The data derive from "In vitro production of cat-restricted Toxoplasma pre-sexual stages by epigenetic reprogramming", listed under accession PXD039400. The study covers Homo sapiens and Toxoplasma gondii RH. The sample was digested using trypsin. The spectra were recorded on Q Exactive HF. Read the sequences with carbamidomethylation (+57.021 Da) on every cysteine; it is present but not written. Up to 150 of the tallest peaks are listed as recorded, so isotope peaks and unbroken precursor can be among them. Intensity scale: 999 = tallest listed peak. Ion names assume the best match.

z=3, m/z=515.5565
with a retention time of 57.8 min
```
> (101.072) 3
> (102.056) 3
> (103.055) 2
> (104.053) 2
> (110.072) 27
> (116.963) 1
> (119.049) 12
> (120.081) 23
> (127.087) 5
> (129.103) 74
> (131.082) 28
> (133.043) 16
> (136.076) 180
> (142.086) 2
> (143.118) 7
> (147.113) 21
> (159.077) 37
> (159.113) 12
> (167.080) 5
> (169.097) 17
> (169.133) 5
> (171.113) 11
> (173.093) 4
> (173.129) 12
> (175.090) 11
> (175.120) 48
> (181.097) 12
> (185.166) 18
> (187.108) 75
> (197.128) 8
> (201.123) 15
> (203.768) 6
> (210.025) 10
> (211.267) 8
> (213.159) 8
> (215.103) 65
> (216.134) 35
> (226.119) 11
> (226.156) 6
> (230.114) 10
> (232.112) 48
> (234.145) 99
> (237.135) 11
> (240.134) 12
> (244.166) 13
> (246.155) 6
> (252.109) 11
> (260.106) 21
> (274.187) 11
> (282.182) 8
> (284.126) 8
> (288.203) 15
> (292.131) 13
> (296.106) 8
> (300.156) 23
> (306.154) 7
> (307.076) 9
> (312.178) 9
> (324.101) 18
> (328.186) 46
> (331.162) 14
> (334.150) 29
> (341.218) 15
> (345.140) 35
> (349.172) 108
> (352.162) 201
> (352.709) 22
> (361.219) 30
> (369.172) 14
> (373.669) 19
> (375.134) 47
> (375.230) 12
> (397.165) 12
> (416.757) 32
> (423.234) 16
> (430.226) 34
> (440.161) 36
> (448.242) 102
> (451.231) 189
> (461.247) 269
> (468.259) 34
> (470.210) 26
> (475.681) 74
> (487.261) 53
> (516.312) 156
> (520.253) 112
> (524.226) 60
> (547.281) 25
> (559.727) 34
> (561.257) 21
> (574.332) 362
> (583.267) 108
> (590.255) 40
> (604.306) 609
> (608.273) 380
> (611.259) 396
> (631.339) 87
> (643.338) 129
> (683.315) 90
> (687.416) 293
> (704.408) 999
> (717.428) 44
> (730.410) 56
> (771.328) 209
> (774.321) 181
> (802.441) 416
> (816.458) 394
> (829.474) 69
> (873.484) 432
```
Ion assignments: b5 611.26 | y5 608.27 | y6 771.33 | b3 352.16 | b4 451.23 | b6 774.32 | imm. Y 136.08 | a5 583.27 | y3 349.17 | y4 448.24 | y2 234.15 | a2 187.11 | y1-H2O 129.10 | b2 215.10 | int CVD 375.13 | y5-H2O 590.26 | y2-H2O 216.13 | y4-H2O 430.23 | b3-H2O 334.15 | imm. H 110.07 | y1 147.11 | a4 423.23 | imm. C(cam) 133.04 | y3-H2O 331.16 | int HVC 397.17 | b4^2+ 226.12 | y3^2+ 175.09
Ranked matches:
- DVHVCYYCVDSK (0.99)
PTMs: only the fixed ones; Chemical formula: C66H97N17O22S2; Calculated monoisotopic mass: 1543.6436 Da; Precursor error: +2.7 ppm; Intensity explained: 32%; Bonds covered: 10 of 11; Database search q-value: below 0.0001; Taxon: Toxoplasma gondii; Precursor neutral mass: 1543.648 Da; Residues whose order the peaks leave open: D1-V2
Looks chimeric with: SAADLISQAR/2 at m/z 516.28, with b2 159.08 | y1 175.12 | b3 230.11 | y2 246.16 | b4 345.14 | y4 461.25 | y5 574.33 | y6 687.42 | y7 802.44 | y8 873.48